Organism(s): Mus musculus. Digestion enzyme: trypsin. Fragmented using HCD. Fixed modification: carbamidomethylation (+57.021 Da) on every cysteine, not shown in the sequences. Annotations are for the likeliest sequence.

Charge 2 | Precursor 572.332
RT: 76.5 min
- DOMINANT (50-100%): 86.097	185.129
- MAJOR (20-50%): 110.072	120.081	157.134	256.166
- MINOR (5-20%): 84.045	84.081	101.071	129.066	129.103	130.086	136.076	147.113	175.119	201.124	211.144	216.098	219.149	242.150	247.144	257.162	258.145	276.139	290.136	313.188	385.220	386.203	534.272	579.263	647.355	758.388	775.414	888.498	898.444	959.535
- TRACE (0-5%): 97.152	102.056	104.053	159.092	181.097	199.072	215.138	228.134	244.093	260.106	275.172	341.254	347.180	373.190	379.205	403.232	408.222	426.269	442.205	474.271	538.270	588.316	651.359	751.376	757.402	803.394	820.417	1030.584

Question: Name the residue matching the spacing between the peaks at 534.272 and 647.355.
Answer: Gap: 113.083 | Match: leucine or isoleucine (L/I) | Residue mass: 113.084

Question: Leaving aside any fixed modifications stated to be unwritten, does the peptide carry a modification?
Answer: None.

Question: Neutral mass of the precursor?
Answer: Taking the proton mass 1.00728 off the m/z and then multiplying by 2 gives 1142.649 Da.

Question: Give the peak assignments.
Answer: {"y1": 147.11, "y2": 275.17, "y3": 403.23, "y4": 534.27, "y5": 647.36, "y6": 775.41, "y7": 888.50, "y8": 959.54, "b2": 185.13, "b3": 256.17, "y1-18": 129.10, "y1-17": 130.09, "y2-18": 257.16, "y2-17": 258.15, "y3-18": 385.22, "y3-17": 386.20, "y6-17": 758.39, "a2": 157.13, "internal LQ": 242.15, "internal MQ": 260.11, "internal ALQ": 313.19, "internal QLM": 373.19, "internal ALQL": 426.27, "immonium Q-17": 84.05, "immonium K-17": 84.08, "immonium L/I": 86.10, "immonium Q": 101.07, "immonium M": 104.05}

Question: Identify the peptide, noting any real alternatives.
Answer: LAALQLMQQK
How sure: near certain, 99%

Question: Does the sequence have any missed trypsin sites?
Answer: None.

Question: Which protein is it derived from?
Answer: Clustered mitochondria protein homolog (Cluh, Q5SW19), residues 623 to 632.

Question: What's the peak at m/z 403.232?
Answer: Assignment for m/z 403.232: y3, i.e. the last 3 residues (QQK), charge 1+.